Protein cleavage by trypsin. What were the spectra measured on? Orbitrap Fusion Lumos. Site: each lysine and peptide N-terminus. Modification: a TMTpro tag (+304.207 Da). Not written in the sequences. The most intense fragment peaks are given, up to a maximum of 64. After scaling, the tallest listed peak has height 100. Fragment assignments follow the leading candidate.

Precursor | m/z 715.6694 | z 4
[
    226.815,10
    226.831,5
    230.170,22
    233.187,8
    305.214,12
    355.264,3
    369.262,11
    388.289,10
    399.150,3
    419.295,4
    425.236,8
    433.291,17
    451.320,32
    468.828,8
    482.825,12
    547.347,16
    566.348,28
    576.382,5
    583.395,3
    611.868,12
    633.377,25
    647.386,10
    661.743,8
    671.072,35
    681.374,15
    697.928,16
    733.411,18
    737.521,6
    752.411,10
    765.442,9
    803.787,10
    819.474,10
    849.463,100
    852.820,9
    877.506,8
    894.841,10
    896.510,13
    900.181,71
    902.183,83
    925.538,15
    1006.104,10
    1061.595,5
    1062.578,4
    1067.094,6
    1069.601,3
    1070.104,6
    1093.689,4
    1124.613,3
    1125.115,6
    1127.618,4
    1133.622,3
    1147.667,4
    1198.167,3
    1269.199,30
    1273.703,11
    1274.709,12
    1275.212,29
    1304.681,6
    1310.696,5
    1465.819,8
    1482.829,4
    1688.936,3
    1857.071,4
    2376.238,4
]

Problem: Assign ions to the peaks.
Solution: 451.320 = y1 | 566.348 = y2 | 681.374 = y3 | 752.411 = y4 | 849.463 = y5 | 425.236 = y5(2+) | 697.928 = y7(2+) | 819.474 = y10(2+) | 737.521 = b1 | 369.262 = b1(2+) | 433.291 = b2(2+) | 482.825 = b3(2+) | 1093.689 = b4 | 547.347 = b4(2+) | 611.868 = b5(2+) | 647.386 = b6(2+) | 1465.819 = b8 | 733.411 = b8(2+) | 633.377 = b9(3+) | 1006.104 = b10(2+) | 671.072 = b10(3+) | 1147.667 = b13(2+) | 765.442 = b13(3+) | 803.787 = b14(3+) | 399.150 = internal-PADD | 305.214 = intact tag

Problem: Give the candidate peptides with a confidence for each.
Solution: KQVEEAGDKLPADDK, near certain, 99%

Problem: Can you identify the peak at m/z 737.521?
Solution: m/z 737.521 is labelled b1, which refers to the first residue (K), charge 1+.

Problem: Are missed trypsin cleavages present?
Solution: 2: after K1 and K9.